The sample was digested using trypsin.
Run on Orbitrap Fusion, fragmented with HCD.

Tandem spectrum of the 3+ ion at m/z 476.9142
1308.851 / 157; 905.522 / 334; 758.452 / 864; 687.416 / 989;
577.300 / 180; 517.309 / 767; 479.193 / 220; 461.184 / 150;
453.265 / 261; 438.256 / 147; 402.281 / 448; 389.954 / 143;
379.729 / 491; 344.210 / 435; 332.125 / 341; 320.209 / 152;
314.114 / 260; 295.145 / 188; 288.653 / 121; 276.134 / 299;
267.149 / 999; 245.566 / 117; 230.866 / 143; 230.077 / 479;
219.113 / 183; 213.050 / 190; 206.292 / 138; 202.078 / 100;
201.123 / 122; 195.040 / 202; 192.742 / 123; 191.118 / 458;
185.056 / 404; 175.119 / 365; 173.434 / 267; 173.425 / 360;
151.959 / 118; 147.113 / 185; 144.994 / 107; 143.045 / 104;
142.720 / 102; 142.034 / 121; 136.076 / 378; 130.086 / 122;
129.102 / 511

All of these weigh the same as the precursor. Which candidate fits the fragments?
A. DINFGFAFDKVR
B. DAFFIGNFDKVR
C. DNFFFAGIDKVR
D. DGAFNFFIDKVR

Chosen: C (DNFFFAGIDKVR). Matched b and y ions per candidate: 3 for A, 3 for B, 10 for C and 3 for D.

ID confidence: 99%
Fragment ions:
y1: 175.119
y3: 402.281
y4: 517.309
y6: 687.416
y6 2+: 344.210
y7: 758.452
y7 2+: 379.729
y8: 905.522
y8 2+: 453.265
b2: 230.077
b2-NH3: 213.050
internal FA-CO: 191.118
internal FA: 219.113
internal FF-CO: 267.149
internal FAG: 276.134
internal FF: 295.145